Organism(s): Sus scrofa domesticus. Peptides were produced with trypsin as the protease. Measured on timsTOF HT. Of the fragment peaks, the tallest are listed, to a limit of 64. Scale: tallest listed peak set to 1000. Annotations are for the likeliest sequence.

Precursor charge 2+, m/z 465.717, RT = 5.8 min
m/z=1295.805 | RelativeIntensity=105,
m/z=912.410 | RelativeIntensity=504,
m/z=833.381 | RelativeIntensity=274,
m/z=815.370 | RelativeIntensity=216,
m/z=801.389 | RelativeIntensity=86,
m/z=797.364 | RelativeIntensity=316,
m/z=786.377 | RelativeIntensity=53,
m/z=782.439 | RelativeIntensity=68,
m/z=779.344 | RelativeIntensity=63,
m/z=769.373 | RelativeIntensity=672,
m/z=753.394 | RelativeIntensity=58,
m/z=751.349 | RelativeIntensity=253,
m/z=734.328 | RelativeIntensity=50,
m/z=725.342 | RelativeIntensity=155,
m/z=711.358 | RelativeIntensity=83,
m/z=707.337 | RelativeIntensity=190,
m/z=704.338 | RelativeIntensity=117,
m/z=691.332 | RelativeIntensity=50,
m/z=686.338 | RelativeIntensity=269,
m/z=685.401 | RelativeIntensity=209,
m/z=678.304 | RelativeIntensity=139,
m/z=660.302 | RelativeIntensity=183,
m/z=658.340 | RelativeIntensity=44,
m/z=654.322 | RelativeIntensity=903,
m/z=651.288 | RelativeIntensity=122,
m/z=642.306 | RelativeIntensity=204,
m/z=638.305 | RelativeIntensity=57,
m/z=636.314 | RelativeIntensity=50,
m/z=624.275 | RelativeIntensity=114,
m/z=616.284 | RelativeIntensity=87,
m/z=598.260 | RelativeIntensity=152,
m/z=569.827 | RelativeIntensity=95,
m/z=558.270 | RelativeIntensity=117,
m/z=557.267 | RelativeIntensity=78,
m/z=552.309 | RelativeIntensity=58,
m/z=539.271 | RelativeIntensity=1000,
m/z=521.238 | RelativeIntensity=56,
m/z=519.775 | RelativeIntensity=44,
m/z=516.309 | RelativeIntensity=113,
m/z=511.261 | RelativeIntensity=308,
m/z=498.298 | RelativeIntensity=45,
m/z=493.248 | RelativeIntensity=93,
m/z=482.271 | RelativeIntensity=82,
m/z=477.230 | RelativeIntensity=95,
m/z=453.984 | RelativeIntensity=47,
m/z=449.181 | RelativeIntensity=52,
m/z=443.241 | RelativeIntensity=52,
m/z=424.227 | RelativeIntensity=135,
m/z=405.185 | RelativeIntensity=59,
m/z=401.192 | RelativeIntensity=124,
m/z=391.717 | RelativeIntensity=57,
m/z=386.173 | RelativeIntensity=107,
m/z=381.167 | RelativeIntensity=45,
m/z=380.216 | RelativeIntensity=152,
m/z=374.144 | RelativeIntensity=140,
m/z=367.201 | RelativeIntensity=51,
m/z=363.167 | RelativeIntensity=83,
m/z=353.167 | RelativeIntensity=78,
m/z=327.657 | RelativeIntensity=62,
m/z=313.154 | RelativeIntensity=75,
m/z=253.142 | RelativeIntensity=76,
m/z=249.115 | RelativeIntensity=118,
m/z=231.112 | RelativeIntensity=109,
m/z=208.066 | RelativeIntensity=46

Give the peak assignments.
| m/z | ion |
|---|---|
| 482.271 | y4 |
| 654.322 | y6 +DG |
| 801.389 | y7 +F |
| 401.192 | y7^2 |
| 678.304 | b6 |
| 815.370 | b7 +H |
| 636.314 | y6-H2O |
| 660.302 | b6-H2O |
| 797.364 | b7-H2O |
| 424.227 | int(GKTH) |

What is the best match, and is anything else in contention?
EFDGKTHP [secure]